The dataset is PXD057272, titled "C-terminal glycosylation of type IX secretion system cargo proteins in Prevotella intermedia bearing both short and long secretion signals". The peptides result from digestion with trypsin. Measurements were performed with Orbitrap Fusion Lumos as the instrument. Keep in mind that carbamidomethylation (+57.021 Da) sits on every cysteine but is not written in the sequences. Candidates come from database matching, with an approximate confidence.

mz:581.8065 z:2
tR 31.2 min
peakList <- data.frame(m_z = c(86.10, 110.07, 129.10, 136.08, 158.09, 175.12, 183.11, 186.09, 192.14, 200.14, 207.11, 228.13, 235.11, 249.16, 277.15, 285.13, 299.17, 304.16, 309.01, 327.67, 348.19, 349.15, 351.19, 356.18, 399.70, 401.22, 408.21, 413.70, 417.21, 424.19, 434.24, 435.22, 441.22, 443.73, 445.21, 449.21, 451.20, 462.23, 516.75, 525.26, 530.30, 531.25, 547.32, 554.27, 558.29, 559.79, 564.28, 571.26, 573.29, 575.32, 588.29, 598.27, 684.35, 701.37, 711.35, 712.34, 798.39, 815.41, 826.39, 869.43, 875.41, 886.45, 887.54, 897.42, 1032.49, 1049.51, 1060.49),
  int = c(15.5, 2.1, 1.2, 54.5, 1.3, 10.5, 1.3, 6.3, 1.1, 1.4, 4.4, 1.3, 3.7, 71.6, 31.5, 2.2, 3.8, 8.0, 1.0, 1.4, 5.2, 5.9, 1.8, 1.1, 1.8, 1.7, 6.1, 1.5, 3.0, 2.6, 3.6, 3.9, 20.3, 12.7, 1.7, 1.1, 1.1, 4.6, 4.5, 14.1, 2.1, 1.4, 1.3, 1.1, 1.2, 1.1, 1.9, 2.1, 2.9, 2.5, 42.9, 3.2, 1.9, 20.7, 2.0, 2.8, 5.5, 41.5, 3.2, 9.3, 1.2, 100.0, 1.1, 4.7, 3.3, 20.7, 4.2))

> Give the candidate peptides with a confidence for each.
LYANLFHER 90%

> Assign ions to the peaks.
86.10: immonium L/I; 110.07: immonium H; 136.08: immonium Y; 158.09: y1-17; 175.12: y1; 186.09: internal-AN; 200.14: internal-NL-28; 207.11: internal-YA-28; 228.13: internal-NL; 235.11: internal-YA; 249.16: a2; 277.15: b2; 285.13: internal-FH; 299.17: internal-ANL; 304.16: y2; 348.19: b3; 349.15: internal-YAN; 351.19: y5^2; 399.70: y6-17^2; 408.21: y6^2; 424.19: y3-17; 434.24: a4; 435.22: y7-17^2; 441.22: y3; 443.73: y7^2; 445.21: b4-17; 462.23: b4; 516.75: y8-17^2; 525.26: y8^2; 547.32: a5; 558.29: b5-17; 571.26: y4-17; 573.29: parent-17^2; 575.32: b5; 588.29: y4; 684.35: y5-17; 701.37: y5; 798.39: y6-17; 815.41: y6; 869.43: y7-17; 886.45: y7; 1032.49: y8-17; 1049.51: y8